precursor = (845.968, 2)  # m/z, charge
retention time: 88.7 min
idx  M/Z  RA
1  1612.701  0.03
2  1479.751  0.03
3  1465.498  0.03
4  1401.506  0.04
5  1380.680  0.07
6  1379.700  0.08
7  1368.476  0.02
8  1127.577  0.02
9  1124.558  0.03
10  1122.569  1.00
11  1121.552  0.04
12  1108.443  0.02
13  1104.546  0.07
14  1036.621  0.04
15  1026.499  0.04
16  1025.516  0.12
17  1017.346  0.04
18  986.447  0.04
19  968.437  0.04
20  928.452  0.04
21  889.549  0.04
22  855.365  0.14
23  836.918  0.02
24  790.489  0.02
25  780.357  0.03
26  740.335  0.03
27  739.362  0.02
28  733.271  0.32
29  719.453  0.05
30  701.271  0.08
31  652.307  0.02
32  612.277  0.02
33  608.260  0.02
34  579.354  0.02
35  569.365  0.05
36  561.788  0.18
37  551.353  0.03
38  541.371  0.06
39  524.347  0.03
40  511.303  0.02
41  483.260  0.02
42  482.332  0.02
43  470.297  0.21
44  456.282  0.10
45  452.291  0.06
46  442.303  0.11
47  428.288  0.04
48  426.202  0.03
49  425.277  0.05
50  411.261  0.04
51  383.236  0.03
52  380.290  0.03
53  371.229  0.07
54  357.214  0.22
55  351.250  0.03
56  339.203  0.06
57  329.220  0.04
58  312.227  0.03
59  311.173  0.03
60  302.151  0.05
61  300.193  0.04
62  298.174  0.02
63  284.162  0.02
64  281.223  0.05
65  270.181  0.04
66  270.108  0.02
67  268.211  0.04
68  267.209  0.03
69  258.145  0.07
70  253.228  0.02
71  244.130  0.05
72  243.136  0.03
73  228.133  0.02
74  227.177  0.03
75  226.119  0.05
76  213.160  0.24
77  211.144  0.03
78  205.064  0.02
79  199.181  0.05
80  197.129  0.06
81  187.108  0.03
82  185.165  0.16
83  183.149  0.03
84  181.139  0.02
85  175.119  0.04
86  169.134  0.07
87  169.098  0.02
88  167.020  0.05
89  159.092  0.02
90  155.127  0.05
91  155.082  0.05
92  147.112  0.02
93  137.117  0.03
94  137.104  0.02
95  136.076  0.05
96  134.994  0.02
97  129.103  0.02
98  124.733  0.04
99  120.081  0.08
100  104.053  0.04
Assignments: 155.127 -> y1, 268.211 -> y2, 383.236 -> y3, 1025.516 -> y9, 1122.569 -> y10, 561.788 -> y10^2, 1379.700 -> y13, 213.160 -> b2, 312.227 -> b3, 456.282 -> b5, 569.365 -> b6, 137.117 -> y1-18, 551.353 -> b6-18, 185.165 -> a2, 428.288 -> a5, 541.371 -> a6, 226.119 -> internal-VSG-18, 244.130 -> internal-VSG, 258.145 -> internal-SGL, 300.193 -> internal-LVS, 357.214 -> internal-LVSG, 426.202 -> internal-PPSGS, 612.277 -> internal-PPSGSW, 159.092 -> imm. W
Sequences that fit:
1. VLVSGLPPSGSWQDLK(+8): 0.99
Mods: a heavy SILAC label on K16; Molecular formula: C71[13C]6H123N17[15N]2O23; Intensity explained: 45%; Protein's organism: Homo sapiens; Neutral mass: 1689.921 Da

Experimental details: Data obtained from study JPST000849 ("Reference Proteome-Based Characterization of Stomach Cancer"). Taxonomy: Homo sapiens. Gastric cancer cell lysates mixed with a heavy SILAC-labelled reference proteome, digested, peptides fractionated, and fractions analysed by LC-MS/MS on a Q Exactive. Sample details: strain: SNU-1; material: cells; health: stomach cancer; fraction: fraction 7. Protease used: trypsin. Setup: Q Exactive, HCD.